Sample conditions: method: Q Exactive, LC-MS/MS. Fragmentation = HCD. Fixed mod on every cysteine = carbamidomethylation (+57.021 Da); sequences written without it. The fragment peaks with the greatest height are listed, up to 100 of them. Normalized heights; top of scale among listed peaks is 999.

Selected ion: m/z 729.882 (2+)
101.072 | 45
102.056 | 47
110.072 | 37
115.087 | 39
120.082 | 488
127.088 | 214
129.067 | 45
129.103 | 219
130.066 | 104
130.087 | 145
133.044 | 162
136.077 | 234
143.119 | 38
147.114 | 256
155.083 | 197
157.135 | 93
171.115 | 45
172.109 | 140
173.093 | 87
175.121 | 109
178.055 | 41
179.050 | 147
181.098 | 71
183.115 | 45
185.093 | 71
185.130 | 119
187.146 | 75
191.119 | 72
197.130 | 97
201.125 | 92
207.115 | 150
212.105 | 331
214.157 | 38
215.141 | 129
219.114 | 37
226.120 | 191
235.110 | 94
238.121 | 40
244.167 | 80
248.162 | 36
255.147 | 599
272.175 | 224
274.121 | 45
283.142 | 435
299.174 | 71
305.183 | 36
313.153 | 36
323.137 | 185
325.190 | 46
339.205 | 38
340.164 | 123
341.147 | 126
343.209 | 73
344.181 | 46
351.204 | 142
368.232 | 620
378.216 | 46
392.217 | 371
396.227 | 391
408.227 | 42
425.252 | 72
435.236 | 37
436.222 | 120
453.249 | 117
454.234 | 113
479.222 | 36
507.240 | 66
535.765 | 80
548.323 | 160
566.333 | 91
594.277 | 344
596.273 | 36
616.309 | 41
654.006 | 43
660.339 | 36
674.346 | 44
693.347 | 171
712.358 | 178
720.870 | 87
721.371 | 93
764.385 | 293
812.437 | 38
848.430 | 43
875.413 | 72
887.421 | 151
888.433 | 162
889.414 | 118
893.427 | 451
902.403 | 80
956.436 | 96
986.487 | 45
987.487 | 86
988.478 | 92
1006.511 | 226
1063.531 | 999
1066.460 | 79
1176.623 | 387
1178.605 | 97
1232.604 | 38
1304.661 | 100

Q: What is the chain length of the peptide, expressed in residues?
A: It contains 16 residues.

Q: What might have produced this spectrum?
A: GPGALGLEAVSDSGTK
ID confidence: 99%

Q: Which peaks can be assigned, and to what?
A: 147.114 (y1+); 248.162 (y2+); 305.183 (y3+); 392.217 (y4+); 507.240 (y5+); 594.277 (y6+); 693.347 (y7+); 764.385 (y8+); 893.427 (y9+); 1006.511 (y10+); 1063.531 (y11+); 1176.623 (y12+); 155.083 (b2+); 212.105 (b3+); 283.142 (b4+); 396.227 (b5+); 453.249 (b6+); 566.333 (b7+); 129.103 (y1-H2O+); 130.087 (y1-NH3+); 875.413 (y9-H2O+); 378.216 (b5-H2O+); 435.236 (b6-H2O+); 548.323 (b7-H2O+); 127.088 (a2+); 255.147 (a4+); 368.232 (a5+); 425.252 (a6+); 720.870 (prec-H2O++); 721.371 (prec-NH3++); 101.072 (internal GA-CO); 129.067 (internal GA); 143.119 (internal LG-CO); 157.135 (internal AL-CO); 171.115 (internal LG); 185.130 (internal AL); 226.120 (internal PGA); 299.174 (internal GALG); 339.205 (internal PGAL); 102.056 (imm. E)

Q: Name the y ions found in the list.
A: y1, y2, y3, y4, y5, y6, y7, y8, y9, y10, y11 and y12.

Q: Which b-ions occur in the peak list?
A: b2, b3, b4, b5, b6 and b7.

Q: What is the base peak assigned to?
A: mz=1063.531; ion=y11+; description=the last 11 residues (GLEAVSDSGTK), charge 1+